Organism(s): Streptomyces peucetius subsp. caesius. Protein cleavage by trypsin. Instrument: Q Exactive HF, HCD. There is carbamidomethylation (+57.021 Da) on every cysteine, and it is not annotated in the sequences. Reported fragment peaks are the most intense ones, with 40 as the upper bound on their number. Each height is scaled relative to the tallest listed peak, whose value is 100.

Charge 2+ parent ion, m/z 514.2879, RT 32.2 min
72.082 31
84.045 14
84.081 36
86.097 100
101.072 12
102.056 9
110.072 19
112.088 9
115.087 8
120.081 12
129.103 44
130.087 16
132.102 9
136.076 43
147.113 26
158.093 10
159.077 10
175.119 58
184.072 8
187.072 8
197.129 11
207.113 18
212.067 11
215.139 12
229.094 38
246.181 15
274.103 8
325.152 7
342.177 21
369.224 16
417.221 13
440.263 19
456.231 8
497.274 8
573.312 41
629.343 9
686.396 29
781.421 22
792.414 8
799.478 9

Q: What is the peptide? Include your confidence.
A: NNLLGVGGQR (prob. 0.99)

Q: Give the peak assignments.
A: 72.08 = imm V, 84.05 = imm Q-NH3, 86.10 = imm L/I, 101.07 = imm Q, 112.09 = imm R-NH3, 158.09 = y1-NH3+, 175.12 = y1+, 212.07 = b2-NH3+, 229.09 = b2+, 325.15 = b3-NH3+, 342.18 = b3+, 417.22 = y4+, 573.31 = y6+, 686.40 = y7+, 799.48 = y8+

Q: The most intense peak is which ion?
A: m/z 86.097: imm L/I, the immonium ion of leucine or isoleucine.

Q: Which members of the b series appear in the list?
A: b2 and b3.